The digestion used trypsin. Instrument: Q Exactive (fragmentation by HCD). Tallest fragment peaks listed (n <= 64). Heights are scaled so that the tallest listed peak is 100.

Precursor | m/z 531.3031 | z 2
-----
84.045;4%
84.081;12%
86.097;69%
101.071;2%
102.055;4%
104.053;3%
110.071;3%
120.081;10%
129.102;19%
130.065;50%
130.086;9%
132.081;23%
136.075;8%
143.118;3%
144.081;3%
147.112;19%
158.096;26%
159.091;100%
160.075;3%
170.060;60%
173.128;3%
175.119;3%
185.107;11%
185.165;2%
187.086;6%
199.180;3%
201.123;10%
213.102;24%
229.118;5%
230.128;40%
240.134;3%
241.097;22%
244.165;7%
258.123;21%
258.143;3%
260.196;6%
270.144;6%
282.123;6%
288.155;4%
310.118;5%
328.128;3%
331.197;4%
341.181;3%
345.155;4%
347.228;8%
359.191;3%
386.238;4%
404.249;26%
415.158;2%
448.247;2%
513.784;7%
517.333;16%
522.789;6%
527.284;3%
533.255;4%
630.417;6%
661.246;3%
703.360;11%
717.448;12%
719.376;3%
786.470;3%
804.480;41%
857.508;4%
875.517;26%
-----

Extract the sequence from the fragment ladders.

The precursor at m/z 531.3031 with charge 2+ has a neutral mass of 1060.592 Da.

y series, read from the C-terminus, beginning at water plus a proton (19.018):
y1 147.112: +128.094 = K
y2 260.196: +113.084 = L/I
y3 347.228: +87.032 = S
y4 404.249: +57.021 = G
y5 517.333: +113.084 = L/I
y6 630.417: +113.084 = L/I
y7 717.448: +87.031 = S
y8 804.480: +87.032 = S
y9 875.517: +71.037 = A
What remains between the final y ion and the whole peptide (MH+)? 186.08 = W

b ladder, starting at 1.007 for a proton, read from the N-terminus:
b2 258.123: +257.116 = possibly A + W, or E + Q
b3 345.155: +87.032 = S

Record: peptide WASSLIGSLK, matched; mass 1060.592 Da, calculated. Note that the steps do not separate L from I.

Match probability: 0.99
Labelled peaks: 84.081 is imm. K-NH3, 86.097 is imm. L/I, 129.102 is y1-H2O, 130.086 is y1-NH3, 147.112 is y1, 159.091 is imm. W, 173.128 is SL-CO internal, 201.123 is SL internal, 230.128 is a2, 240.134 is IGS-H2O internal, 258.123 is b2, 258.143 is IGS internal, 260.196 is y2, 270.144 is SSL-H2O internal, 288.155 is SSL internal, 345.155 is b3, 347.228 is y3, 359.191 is ASSL internal, 386.238 is y4-H2O, 404.249 is y4, 517.333 is y5, 522.789 is precursor-NH3++, 630.417 is y6, 717.448 is y7, 786.470 is y8-H2O, 804.480 is y8, 857.508 is y9-H2O, 875.517 is y9